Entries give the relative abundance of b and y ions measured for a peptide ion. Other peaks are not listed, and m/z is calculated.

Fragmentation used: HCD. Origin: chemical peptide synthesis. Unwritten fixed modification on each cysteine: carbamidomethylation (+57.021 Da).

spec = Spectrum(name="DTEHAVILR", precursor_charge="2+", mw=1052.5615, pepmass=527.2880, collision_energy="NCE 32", productMz=[837.494, 766.373, 708.452, 653.289, 571.393, 554.221, 500.355, 483.183, 469.775, 419.251, 401.287, 354.729, 288.203, 217.082, 175.119], int=[22, 5, 48, 9, 100, 16, 50, 17, 14, 11, 20, 72, 8, 9, 33], label=["y7", "b7", "y6", "b6", "y5", "b5", "y4", "b4", "y8++", "y7++", "y3", "y6++", "y2", "b2", "y1"])

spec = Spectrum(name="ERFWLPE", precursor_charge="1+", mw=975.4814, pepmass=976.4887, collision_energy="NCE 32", productMz=[847.446, 829.436, 732.383, 619.299, 433.219, 358.197, 286.151, 245.113], int=[100, 19, 67, 32, 16, 11, 33, 50], label=["y6", "b6", "b5", "b4", "b3", "y3", "b2", "y2"])

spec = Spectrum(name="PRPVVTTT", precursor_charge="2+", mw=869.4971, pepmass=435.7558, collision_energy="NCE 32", productMz=[751.446, 650.398, 617.350, 549.351, 450.282, 376.227, 325.703, 322.161, 275.179, 254.161, 225.645, 221.113, 120.066], int=[19, 52, 2, 100, 69, 2, 7, 2, 9, 55, 8, 38, 65], label=["b7", "b6", "y6", "b5", "b4", "b7++", "b6++", "y3", "b5++", "b2", "b4++", "y2", "y1"])

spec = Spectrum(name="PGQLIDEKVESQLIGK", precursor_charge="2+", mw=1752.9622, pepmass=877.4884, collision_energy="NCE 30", productMz=[1437.758, 1358.753, 1245.668, 1001.599, 881.473, 873.504, 828.962, 774.436, 719.383, 645.393, 624.335, 509.308, 396.224, 317.218, 283.140, 204.134, 147.113], int=[33, 44, 89, 11, 22, 11, 33, 11, 44, 11, 44, 44, 100, 56, 100, 78, 22], label=["b13", "y12", "y11", "y9", "b8", "y8", "y15++", "y7", "b13++", "y6", "b6", "b5", "b4", "y3", "b3", "y2", "y1"])

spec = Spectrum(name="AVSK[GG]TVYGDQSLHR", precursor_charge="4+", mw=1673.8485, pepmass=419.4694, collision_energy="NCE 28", productMz=[975.464, 812.401, 755.379, 700.399, 640.353, 601.330, 588.294, 537.770, 512.294, 500.283, 488.236, 432.235, 425.262, 406.704, 378.193, 325.826, 320.680, 312.178, 301.169, 258.145, 256.651, 214.122, 175.119, 171.113, 156.593], int=[17, 42, 14, 5, 19, 9, 26, 7, 47, 3, 100, 3, 15, 47, 15, 8, 7, 31, 2, 3, 3, 3, 19, 25, 3], label=["y8", "y7", "y6", "b6", "y5", "b5", "y10++", "y9++", "y4", "b4", "y8++", "b7++", "y3", "y7++", "y6++", "y8+++", "y5++", "y2", "b5++", "b3", "y4++", "y5+++", "y1", "b2", "y2++"])

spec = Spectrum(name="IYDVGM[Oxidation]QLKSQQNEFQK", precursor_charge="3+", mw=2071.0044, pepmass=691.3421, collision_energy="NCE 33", productMz=[1377.712, 1249.654, 1136.569, 1008.474, 979.967, 936.450, 921.442, 899.427, 898.436, 840.922, 823.365, 793.384, 791.388, 762.877, 761.372, 689.360, 665.325, 625.330, 568.788, 551.282, 491.250, 422.240, 392.182, 277.155, 275.171, 147.113], int=[11, 32, 74, 100, 28, 2, 18, 27, 71, 39, 9, 29, 50, 10, 2, 10, 34, 7, 13, 22, 3, 63, 94, 56, 42, 39], label=["y11", "y10", "y9", "y8", "y16++", "b8", "y7", "b15++", "y15++", "y14++", "b7", "y6", "y13++", "y12++", "b13++", "y11++", "y5", "y10++", "y9++", "y4", "b4", "y3", "b3", "b2", "y2", "y1"])

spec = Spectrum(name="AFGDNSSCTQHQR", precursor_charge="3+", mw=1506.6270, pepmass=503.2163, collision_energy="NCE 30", productMz=[1003.437, 916.405, 829.373, 718.802, 669.343, 645.268, 616.757, 568.295, 559.244, 502.222, 458.706, 440.236, 415.190, 303.178, 219.113, 175.119], int=[8, 17, 20, 9, 15, 100, 16, 12, 30, 19, 11, 20, 6, 15, 20, 17], label=["y8", "y7", "y6", "y12++", "y5", "y11++", "y10++", "y4", "y9++", "y8++", "y7++", "y3", "y6++", "y2", "b2", "y1"])

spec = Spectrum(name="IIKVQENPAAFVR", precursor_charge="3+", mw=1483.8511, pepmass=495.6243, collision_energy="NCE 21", productMz=[903.468, 825.483, 774.426, 711.440, 686.391, 660.383, 629.849, 582.397, 565.801, 563.330, 532.809, 497.290, 492.293, 461.771, 454.339, 452.238, 421.256, 413.245, 387.716, 356.224, 330.695, 274.187, 246.650, 227.175, 175.119], int=[2, 28, 4, 13, 34, 81, 100, 4, 3, 25, 3, 14, 87, 16, 2, 1, 22, 29, 7, 5, 91, 4, 1, 22, 3], label=["y8", "b7", "y7", "b6", "y12++", "y6", "y11++", "b5", "y10++", "y5", "b10++", "b9++", "y4", "b8++", "b4", "y8++", "y3", "b7++", "y7++", "b6++", "y6++", "y2", "y4++", "b2", "y1"])

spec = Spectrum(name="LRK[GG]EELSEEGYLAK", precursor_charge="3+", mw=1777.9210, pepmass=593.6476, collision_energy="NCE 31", productMz=[1448.702, 1285.638, 1138.563, 1099.574, 1009.520, 970.532, 896.436, 883.500, 833.426, 816.915, 809.404, 781.396, 770.416, 755.375, 724.854, 680.361, 643.323, 641.373, 634.306, 614.812, 551.319, 550.291, 512.330, 505.264, 494.297, 485.769, 448.722, 442.253, 405.206, 385.711, 331.234, 321.190, 270.192, 256.669, 218.150, 147.113], int=[1, 2, 3, 4, 14, 7, 100, 25, 11, 1, 51, 3, 63, 1, 6, 63, 6, 15, 3, 5, 50, 9, 3, 2, 7, 16, 5, 24, 3, 22, 20, 6, 7, 1, 26, 19], label=["b11", "b10", "y10", "b8", "y9", "b7", "y8", "b6", "y13++", "b13++", "y7", "b12++", "b5", "y12++", "b11++", "y6", "b10++", "b4", "y11++", "b9++", "y5", "b8++", "b3", "y9++", "y4", "b7++", "y8++", "b6++", "y7++", "b5++", "y3", "b4++", "b2", "b3++", "y2", "y1"])